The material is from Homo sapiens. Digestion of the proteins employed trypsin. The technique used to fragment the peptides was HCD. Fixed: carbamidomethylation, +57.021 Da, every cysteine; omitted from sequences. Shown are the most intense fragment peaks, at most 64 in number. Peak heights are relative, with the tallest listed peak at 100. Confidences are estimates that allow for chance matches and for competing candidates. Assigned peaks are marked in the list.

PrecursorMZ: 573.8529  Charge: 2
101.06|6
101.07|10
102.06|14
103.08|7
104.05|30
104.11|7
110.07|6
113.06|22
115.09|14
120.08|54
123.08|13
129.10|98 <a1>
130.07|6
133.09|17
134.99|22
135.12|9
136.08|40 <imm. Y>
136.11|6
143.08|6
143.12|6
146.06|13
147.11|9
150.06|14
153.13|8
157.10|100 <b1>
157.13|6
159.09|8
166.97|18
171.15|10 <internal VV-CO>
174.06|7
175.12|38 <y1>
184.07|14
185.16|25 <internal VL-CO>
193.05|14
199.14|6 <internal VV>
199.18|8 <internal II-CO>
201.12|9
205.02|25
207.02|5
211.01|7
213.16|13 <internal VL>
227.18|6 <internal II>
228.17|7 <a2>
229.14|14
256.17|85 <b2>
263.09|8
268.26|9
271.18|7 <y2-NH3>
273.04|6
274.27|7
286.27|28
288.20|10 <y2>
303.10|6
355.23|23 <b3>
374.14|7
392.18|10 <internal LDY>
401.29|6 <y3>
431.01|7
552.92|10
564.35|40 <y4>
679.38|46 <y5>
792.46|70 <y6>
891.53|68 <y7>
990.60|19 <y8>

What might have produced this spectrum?
(carb)-LVVLDYIIR
How sure: 90%

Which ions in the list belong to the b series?
b1, b2 and b3.